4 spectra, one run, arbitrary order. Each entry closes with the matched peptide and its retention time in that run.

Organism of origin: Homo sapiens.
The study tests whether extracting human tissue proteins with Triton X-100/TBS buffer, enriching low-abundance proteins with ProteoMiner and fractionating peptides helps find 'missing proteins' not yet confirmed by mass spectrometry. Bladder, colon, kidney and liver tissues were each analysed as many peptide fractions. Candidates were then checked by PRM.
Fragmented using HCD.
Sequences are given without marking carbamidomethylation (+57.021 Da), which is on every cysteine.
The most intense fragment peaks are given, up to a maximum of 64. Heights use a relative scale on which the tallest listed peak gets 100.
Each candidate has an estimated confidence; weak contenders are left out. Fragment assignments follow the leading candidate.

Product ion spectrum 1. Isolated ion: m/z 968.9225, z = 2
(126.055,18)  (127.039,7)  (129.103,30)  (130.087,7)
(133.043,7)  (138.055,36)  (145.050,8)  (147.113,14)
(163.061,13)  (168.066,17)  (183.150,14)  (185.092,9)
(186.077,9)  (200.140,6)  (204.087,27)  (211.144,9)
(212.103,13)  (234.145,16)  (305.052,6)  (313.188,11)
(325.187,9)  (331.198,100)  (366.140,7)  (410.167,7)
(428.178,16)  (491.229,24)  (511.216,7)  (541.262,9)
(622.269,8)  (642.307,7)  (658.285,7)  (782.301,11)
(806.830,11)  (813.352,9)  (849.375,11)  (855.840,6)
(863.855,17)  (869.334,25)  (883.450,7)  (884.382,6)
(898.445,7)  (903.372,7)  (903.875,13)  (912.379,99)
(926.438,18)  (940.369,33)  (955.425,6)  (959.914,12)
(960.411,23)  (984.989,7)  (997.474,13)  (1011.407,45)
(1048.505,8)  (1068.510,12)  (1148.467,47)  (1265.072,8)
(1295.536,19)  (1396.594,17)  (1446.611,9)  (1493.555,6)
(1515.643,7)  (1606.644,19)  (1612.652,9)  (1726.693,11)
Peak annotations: y1 (147.11), y2 (234.15), y3 (331.20), y4 (491.23), y5 (622.27), y6 (782.30), y7 (869.33), y8 (940.37), y9 (1011.41), y10 (1148.47), y11 (1295.54), y12 (1396.59), y14 (1612.65), y14^2+ (806.83), y15 (1726.69), y15^2+ (863.86), y16^2+ (912.38), b2 (211.14), b3 (325.19), b5 (541.26), b6 (642.31), b8 (926.44), b9 (997.47), b10 (1068.51), b12^2+ (658.29), b13 (1446.61), b14 (1606.64), y1-18 (129.10), y1-17 (130.09), y3-18 (313.19), y16-18^2+ (903.37), y16-17^2+ (903.88), a2 (183.15), a8 (898.45), p-18^2+ (959.91), p-17^2+ (960.41), int(PS) (185.09), int(PN) (212.10), int(PNSE) (428.18), imm(C(cam)) (133.04)
Sequence: IPNSETFHAASCMCPSK (prob. 0.99)
tR = 42.2 min

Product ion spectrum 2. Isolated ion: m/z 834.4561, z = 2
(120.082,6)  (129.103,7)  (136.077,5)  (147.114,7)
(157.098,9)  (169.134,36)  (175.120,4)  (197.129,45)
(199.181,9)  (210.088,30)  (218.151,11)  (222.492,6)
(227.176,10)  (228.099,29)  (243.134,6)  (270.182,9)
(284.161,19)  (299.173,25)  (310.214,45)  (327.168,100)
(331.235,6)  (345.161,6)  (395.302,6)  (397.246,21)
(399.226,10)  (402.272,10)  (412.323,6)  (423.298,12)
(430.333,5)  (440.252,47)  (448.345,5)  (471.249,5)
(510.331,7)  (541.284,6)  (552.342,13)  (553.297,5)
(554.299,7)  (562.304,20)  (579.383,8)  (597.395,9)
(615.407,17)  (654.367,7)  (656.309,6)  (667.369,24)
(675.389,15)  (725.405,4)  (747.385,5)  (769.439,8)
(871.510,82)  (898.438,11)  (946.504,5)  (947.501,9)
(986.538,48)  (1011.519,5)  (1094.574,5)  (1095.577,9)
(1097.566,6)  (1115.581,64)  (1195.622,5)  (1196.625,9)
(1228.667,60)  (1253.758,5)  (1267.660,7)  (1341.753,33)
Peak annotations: y1 (147.11), y2 (218.15), y3 (331.24), y4 (402.27), y5 (562.30), y6 (675.39), y8 (871.51), y9 (986.54), y10 (1115.58), y11 (1228.67), y12 (1341.75), y14^2+ (769.44), b2 (228.10), b3 (327.17), b4 (440.25), y1-18 (129.10), y10-18 (1097.57), b2-18 (210.09), a3 (299.17), int(PV-28) (169.13), int(PV) (197.13), int(LL-28) (199.18), int(LL) (227.18), int(LE) (243.13), int(PVL) (310.21), int(LCA) (345.16), int(PVLL) (423.30), int(LLED) (471.25), int(PVLCA) (541.28), int(PVLLE) (552.34), int(PVLCAL) (654.37), int(PVLLED) (667.37)
Sequence: [Carbamyl]-SPVLLEDPVLCALAK (prob. 0.99)
tR = 104.4 min

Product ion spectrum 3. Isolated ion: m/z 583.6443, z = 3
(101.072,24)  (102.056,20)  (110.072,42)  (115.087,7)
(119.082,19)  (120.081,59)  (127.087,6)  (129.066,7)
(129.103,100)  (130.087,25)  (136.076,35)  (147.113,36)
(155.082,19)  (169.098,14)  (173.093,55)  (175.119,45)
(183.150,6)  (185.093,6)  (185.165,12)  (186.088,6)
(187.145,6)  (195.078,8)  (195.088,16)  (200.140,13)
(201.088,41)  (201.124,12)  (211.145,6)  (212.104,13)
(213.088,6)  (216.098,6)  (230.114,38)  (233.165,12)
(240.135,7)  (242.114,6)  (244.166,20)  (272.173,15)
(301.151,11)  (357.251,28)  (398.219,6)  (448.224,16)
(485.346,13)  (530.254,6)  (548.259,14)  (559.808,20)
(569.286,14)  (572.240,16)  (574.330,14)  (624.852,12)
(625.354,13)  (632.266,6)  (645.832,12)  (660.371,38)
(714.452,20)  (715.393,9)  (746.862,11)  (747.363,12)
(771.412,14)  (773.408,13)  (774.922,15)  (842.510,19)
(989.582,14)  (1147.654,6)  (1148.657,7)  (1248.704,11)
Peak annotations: y1 (147.11), y3 (357.25), y4 (485.35), y6 (714.45), y7 (842.51), y8 (989.58), y10 (1147.65), y10^2+ (574.33), y11 (1248.70), y11^2+ (624.85), y12^2+ (660.37), y14^2+ (774.92), b2 (201.09), y1-18 (129.10), y1-17 (130.09), y13-18^2+ (715.39), a2 (173.09), int(TQA) (301.15), int(AFQT) (448.22), imm(Q) (101.07), imm(E) (102.06), imm(F) (120.08), y11^2+ isotope (625.35), y10 isotope (1148.66)
Sequence: AETQATSAFQTQKPLK (prob. 0.99)
tR = 35.6 min

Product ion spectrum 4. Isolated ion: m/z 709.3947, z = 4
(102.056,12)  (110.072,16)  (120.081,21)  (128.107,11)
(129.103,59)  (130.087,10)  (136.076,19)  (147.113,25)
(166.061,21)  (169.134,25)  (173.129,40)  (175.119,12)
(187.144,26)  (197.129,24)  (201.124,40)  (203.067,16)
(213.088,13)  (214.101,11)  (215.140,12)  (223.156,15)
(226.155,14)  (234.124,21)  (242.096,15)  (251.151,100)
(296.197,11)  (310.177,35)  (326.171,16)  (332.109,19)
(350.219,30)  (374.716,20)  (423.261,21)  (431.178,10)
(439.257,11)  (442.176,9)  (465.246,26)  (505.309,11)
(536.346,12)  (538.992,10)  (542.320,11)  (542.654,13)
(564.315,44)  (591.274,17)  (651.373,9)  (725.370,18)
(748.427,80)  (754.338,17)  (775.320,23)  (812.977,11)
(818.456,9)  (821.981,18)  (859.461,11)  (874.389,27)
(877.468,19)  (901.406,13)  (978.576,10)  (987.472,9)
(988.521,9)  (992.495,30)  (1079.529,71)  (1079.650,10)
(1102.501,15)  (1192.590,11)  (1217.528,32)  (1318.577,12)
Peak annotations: y1 (147.11), y2 (310.18), y3 (423.26), y4 (536.35), y5 (651.37), y6 (748.43), y6^2+ (374.72), y7 (877.47), y8 (992.50), y9 (1079.53), b2 (251.15), b3 (350.22), b4 (465.25), b5 (564.32), b15^2+ (821.98), y1-18 (129.10), y1-17 (130.09), y7-18 (859.46), b15-18^2+ (812.98), a2 (223.16), int(VP-28) (169.13), int(VT-28) (173.13), int(LT-28) (187.14), int(VP) (197.13), int(VT) (201.12), int(SD) (203.07), int(PD) (213.09), int(LT) (215.14), int(PK) (226.16), int(PVV) (296.20), int(PDI) (326.17), int(SDE) (332.11), int(PDIL) (439.26), imm(E) (102.06), imm(H) (110.07), imm(Y) (136.08)
Sequence: LHVDVPKDLTKPVVTISDEPDILYK (prob. 0.99)
tR = 74.9 min